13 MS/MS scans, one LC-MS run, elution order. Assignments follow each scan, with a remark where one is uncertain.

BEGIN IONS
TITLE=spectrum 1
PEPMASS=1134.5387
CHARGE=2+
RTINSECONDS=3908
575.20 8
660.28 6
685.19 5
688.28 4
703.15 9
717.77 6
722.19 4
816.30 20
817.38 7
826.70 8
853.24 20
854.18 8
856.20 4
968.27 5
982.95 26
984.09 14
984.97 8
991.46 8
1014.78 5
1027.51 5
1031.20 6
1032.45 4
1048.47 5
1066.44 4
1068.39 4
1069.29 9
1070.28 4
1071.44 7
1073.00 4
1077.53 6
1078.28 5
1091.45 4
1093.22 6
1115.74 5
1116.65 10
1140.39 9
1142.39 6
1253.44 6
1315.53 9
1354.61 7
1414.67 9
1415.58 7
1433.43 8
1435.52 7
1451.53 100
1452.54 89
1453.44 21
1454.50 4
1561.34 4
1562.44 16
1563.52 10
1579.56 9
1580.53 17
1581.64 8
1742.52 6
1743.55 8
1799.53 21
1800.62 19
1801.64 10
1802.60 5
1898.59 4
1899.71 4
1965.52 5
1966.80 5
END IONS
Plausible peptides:
1. IPSAVGYQPTLATDMGTMQ[Deamidated]ER as its M+1 isotope | 0.90
Modifications: deamidation on Q19
Bond coverage: 12 of 20
Peaks accounted for:
  660.28 a7
  688.28 b7
  722.19 y6
  816.30 b8
  817.38 b8 13C
  853.24 y7
  854.18 y7 13C
  968.27 y8
  1068.39 y20-18^2+
  1069.29 y9
  1070.28 y9 13C
  1077.53 y20^2+
  1140.39 y10
  1253.44 y11
  1354.61 y12
  1414.67 b14
  1415.58 b14 13C
  1433.43 y13-18
  1451.53 y13
  1452.54 y13 13C
  1579.56 y14
  1742.52 y15
  1743.55 y15 13C
  1799.53 y16
  1800.62 y16 13C

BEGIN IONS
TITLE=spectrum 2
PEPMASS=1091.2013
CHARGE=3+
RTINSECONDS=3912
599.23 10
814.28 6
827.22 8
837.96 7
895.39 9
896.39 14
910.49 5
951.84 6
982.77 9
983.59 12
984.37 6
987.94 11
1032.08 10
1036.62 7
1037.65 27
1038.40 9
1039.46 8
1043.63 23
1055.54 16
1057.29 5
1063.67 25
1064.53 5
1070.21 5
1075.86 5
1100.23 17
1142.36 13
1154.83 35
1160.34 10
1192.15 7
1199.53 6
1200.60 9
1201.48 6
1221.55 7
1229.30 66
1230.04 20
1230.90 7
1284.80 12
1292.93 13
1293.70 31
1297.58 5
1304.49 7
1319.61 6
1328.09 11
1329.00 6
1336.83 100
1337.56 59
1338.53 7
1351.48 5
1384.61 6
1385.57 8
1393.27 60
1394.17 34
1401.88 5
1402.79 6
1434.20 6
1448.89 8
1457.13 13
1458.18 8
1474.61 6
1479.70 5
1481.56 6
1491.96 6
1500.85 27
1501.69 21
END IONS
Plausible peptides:
1. AAQSQLSQGDLVVAIDGVNTDTM[Oxidation]THLEAQNK as its M+1 isotope | 0.90
Modifications: oxidation on M23
Bond coverage: 10 of 30
Peaks accounted for:
  599.23 b6
  814.28 b8
  837.96 y15^2+
  895.39 y16^2+
  987.94 y18^2+
  1043.63 y29^3+
  1200.60 y22^2+
  1229.30 y23^2+
  1297.58 b13
  1336.83 y25^2+
  1393.27 y26^2+
  1457.13 y27^2+
  1500.85 y28^2+

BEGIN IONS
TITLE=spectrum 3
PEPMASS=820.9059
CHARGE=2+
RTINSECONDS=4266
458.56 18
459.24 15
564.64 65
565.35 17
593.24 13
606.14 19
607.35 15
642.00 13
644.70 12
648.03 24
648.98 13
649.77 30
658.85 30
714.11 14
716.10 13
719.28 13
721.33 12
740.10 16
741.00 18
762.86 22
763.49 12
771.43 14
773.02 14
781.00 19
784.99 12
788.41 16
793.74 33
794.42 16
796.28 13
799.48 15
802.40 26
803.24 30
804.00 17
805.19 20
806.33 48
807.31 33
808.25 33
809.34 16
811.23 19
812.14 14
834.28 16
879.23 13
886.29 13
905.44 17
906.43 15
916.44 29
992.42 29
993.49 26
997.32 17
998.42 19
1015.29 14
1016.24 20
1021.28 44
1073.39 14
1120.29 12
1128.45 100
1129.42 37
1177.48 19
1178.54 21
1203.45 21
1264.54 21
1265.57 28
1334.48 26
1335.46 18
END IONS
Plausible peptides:
1. DPYSGQSVSLFQALK as its M+1 isotope | 0.35
Peaks accounted for:
  459.24 y4
  606.14 y5
  648.03 b6
  648.98 b6 13C
  719.28 y6
  762.86 y14^2+
  806.33 y7
  811.23 p-18^2+
  834.28 b8
  905.44 y8
  992.42 y9
  1177.48 y11
  1264.54 y12

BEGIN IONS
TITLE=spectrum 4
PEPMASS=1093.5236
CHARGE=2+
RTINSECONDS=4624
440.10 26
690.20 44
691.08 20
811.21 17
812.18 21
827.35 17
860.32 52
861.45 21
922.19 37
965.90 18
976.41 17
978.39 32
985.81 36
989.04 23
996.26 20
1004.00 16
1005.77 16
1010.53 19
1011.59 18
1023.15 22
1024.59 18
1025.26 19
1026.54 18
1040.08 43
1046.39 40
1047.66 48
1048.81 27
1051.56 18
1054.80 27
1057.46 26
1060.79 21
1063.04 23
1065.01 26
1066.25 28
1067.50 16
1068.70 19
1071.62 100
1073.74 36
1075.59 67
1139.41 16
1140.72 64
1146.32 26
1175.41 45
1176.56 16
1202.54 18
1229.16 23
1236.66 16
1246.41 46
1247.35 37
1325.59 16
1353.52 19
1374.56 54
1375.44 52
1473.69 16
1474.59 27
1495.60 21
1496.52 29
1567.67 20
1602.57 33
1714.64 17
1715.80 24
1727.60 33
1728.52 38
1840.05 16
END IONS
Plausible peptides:
1. NDLQLQVQAEADGLADAEER as its M+1 isotope | 0.90
Modifications: none
Bond coverage: 10 of 19
Peaks accounted for:
  690.20 y6
  691.08 y6 13C
  811.21 b7
  860.32 y8
  861.45 y8 13C
  922.19 y17^2+
  978.39 y18^2+
  1010.53 b9
  1046.39 y10
  1139.41 b10
  1175.41 y11
  1176.56 y11 13C
  1246.41 y12
  1247.35 y12 13C
  1325.59 b12
  1374.56 y13
  1375.44 y13 13C
  1473.69 y14
  1495.60 b14
  1714.64 y16

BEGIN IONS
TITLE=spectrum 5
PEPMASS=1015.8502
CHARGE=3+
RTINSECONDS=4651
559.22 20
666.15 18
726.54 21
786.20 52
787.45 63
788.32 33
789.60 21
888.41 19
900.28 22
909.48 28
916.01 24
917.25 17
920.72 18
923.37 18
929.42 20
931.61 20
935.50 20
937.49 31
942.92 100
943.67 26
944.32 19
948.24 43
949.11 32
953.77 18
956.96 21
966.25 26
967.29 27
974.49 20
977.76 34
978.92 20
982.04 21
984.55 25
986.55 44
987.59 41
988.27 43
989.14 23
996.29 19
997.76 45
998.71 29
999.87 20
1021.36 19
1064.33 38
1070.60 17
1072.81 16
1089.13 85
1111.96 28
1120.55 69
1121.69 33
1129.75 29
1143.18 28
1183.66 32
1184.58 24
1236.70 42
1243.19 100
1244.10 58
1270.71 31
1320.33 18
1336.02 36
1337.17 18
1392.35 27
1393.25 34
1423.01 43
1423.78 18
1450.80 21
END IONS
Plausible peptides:
1. TVPPAVTGVTFLSGGQSEEEASINLNAIN[Deamidated]K as its M+1 isotope | 0.90
Modifications: deamidation on N29
Bond coverage: 11 of 29
Peaks accounted for:
  787.45 y7
  788.32 y7 13C
  888.41 y17^2+
  900.28 y8
  920.72 b19-18^2+
  929.42 b19^2+
  931.61 y18^2+
  988.27 y19^2+
  1070.60 b11
  1111.96 y21^2+
  1120.55 b23-18^2+
  1129.75 b23^2+
  1183.66 b12
  1184.58 b12 13C
  1243.19 b25^2+
  1270.71 b13
  1336.02 b27^2+
  1392.35 b28^2+
  1423.01 y28^2+

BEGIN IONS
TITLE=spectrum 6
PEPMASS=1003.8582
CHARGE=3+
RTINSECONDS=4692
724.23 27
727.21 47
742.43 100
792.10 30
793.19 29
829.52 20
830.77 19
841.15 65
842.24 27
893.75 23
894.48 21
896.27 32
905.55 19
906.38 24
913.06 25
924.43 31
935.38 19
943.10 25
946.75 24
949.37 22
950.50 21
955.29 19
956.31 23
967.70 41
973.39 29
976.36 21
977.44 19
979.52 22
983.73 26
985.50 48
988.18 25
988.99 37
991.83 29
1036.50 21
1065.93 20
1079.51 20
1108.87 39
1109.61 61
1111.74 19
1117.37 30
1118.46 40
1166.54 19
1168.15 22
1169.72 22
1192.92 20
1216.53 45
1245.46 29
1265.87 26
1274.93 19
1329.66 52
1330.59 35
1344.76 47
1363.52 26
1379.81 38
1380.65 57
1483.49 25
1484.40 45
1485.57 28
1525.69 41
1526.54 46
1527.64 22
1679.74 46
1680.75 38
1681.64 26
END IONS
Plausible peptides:
1. HIADLAGNPDLVLPVPAFN[Deamidated]VIN[Deamidated]GGSHAGNK | 0.80
Peaks accounted for:
  727.21 y8
  792.10 b8 or y16^2+
  841.15 y17^2+
  946.75 y19^2+
  955.29 y10
  976.36 a10
  1109.61 y22^2+
  1117.37 b11
  1166.54 y23^2+
  1216.53 b12
  1329.66 b13
  1330.59 b13 13C
  1344.76 y27^2+
  1380.65 y28^2+
  1484.40 y15
  1485.57 y15 13C
  1525.69 b15
  1526.54 b15 13C

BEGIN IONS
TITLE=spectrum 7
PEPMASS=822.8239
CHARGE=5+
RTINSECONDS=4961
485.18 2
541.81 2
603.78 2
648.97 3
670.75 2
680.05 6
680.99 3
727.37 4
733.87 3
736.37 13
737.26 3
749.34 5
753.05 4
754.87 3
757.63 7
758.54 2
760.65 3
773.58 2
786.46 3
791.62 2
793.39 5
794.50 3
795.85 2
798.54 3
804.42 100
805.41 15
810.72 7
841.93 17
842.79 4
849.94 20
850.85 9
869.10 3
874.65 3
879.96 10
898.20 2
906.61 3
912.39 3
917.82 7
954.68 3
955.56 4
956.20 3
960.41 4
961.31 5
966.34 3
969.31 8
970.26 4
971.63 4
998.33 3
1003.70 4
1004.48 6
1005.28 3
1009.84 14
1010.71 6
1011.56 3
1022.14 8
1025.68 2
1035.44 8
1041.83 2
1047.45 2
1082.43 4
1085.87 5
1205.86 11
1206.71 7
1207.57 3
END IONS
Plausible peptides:
1. HLEGMSDQAIM[Oxidation]ELNLPTGIPIVYELDQN[Deamidated]LKPTKPMR as its M+1 isotope | 0.65
2. HLEGMSDQAIM[Oxidation]ELNLPTGIPIVYELDQ[Deamidated]NLKPTKPMR as its M+1 isotope | 0.10
Peaks accounted for (best match):
  736.37 b13^2+
  804.42 y21^3+
  849.94 b15^2+
  1009.84 y26^3+
  1205.86 y21^2+

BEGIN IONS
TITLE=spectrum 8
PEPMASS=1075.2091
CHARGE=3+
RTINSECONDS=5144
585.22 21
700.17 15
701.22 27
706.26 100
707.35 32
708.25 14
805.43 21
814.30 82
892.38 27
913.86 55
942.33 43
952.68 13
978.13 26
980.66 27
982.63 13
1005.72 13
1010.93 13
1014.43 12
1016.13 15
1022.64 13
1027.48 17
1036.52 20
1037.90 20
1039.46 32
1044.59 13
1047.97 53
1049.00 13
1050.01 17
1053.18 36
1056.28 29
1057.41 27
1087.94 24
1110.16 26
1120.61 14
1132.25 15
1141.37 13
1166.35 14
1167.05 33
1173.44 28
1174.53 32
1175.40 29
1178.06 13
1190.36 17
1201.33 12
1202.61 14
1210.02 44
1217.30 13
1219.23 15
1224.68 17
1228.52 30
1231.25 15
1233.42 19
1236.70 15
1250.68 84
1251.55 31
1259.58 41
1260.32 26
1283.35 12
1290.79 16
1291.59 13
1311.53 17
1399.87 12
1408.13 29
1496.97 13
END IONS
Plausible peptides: no reliable match

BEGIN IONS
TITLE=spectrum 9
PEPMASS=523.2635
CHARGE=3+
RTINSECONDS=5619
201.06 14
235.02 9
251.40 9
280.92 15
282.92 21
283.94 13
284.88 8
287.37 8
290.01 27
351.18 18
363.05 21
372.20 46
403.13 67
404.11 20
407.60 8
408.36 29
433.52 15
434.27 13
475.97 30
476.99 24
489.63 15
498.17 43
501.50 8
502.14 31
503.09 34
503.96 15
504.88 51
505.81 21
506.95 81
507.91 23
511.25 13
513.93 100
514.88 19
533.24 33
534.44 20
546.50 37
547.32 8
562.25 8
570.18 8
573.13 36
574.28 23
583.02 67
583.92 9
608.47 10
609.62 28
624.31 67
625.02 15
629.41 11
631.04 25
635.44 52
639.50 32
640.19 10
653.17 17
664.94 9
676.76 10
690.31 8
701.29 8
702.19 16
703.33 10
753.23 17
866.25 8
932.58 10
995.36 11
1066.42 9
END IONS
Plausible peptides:
1. DFNVGGYIQ[Deamidated]AVLDR | 0.85
2. DFN[Deamidated]VGGYIQAVLDR | 0.10
Modifications: deamidation on Q9
Bond coverage: 9 of 13
Peaks accounted for (best match):
  235.02 a2
  290.01 y2
  403.13 y3
  404.11 y3 13C
  408.36 y7^2+
  433.52 b8^2+
  475.97 b4
  498.17 b9^2+
  502.14 y4
  533.24 b5
  546.50 y10^2+
  562.25 a6
  573.13 y5
  583.02 b11^2+
  639.50 b12^2+
  653.17 y12^2+
  702.19 y6
  753.23 b7
  866.25 b8
  995.36 b9
  1066.42 b10

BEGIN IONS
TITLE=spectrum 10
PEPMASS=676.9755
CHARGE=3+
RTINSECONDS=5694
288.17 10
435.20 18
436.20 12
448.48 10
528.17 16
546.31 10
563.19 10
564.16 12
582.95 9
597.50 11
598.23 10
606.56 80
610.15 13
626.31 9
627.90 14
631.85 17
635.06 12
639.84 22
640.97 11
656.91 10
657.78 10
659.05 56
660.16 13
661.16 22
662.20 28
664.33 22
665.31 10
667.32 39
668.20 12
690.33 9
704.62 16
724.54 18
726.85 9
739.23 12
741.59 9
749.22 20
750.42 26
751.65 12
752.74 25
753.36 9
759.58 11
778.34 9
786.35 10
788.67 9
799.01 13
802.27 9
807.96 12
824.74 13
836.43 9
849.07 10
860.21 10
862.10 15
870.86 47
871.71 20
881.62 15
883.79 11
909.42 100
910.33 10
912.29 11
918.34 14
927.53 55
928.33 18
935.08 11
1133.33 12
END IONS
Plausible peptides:
1. GQNDLMGTAEDFADQFLR as its M+1 isotope | 0.90
Modifications: none
Bond coverage: 9 of 17
Peaks accounted for:
  288.17 y2
  435.20 y3
  528.17 b5
  563.19 y4
  606.56 y10^2+
  656.91 y11^2+
  659.05 b6
  660.16 b6 13C
  749.22 y6
  870.86 b16^2+
  927.53 b17^2+

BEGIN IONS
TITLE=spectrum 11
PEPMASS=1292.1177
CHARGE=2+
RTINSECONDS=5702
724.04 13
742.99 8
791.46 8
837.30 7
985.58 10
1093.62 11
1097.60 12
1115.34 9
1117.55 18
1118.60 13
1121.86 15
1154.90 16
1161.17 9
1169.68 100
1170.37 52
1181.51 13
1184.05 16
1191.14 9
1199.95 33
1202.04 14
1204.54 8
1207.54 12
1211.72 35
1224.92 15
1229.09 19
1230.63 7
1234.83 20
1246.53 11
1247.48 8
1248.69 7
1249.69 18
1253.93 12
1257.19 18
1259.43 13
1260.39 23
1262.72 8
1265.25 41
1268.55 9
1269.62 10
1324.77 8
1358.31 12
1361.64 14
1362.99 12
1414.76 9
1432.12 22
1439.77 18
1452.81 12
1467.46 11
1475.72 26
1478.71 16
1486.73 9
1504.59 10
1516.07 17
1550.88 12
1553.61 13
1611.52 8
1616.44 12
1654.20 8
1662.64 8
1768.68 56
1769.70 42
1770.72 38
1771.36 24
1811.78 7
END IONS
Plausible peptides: no peptide assigned

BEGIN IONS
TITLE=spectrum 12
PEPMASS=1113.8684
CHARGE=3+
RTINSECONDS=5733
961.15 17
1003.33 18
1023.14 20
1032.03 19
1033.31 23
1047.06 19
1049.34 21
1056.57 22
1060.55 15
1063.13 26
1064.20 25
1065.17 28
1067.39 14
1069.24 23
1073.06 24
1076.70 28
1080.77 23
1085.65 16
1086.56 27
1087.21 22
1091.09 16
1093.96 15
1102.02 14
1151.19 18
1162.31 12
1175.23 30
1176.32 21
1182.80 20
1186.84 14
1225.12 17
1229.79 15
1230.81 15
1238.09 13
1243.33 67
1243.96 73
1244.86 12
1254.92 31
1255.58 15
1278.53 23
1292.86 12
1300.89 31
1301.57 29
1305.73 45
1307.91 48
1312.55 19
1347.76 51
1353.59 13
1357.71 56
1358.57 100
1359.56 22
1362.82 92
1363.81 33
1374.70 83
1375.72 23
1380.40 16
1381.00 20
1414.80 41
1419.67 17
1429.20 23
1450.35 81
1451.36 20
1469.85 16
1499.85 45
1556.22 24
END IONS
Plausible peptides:
1. VEIVAINDPFIDLN[Deamidated]YM[Oxidation]VYMFQYDSTHGK | 0.20
2. VEIVAIN[Deamidated]DPFIDLNYM[Oxidation]VYMFQYDSTHGK | 0.10
3. VEIVAINDPFIDLNYM[Oxidation]VYMFQ[Deamidated]YDSTHGK | 0.10
4. VEIVAINDPFIDLNYM[Oxidation]VYMFQYDSTHGK as its M+1 isotope | 0.10
Peaks accounted for (best match):
  1065.17 y17^2+
  1243.96 y20^2+
  1300.89 y21^2+
  1358.57 y22^2+
  1414.80 y23^2+
  1450.35 y24^2+
  1499.85 y25^2+
  1556.22 y26^2+

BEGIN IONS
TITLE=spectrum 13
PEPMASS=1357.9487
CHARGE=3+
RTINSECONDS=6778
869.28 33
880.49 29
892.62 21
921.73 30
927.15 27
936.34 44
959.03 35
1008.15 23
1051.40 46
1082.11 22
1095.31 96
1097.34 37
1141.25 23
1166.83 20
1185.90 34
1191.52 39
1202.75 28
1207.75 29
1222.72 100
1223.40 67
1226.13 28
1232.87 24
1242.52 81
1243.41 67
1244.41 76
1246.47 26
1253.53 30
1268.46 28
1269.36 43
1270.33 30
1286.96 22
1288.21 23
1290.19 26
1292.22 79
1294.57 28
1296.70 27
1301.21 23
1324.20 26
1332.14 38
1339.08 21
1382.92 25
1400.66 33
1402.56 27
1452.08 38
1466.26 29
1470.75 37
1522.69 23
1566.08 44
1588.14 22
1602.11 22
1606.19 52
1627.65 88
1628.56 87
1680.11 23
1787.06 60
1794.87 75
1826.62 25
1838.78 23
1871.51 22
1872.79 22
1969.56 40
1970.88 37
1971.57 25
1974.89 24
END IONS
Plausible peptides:
1. SLGQNPTEAELQDMINEVDADGN[Deamidated]GTIDFPEFLTMMAR as its M+1 isotope | 0.80
Peaks accounted for:
  869.28 y7
  1051.40 y19^2+
  1095.31 y9
  1222.72 y22^2+
  1242.52 y10
  1243.41 y10 13C
  1268.46 b12
  1301.21 b25^2+
  1402.56 y25^2+
  1466.26 y26^2+
  1470.75 y12
  1522.69 y27^2+
  1602.11 b30^2+
  1627.65 b15
  1838.78 b34-18^2+

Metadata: Proteins were digested with trypsin. How were the ions fragmented? By CID. Fragment m/z values are accurate only to about 0.5.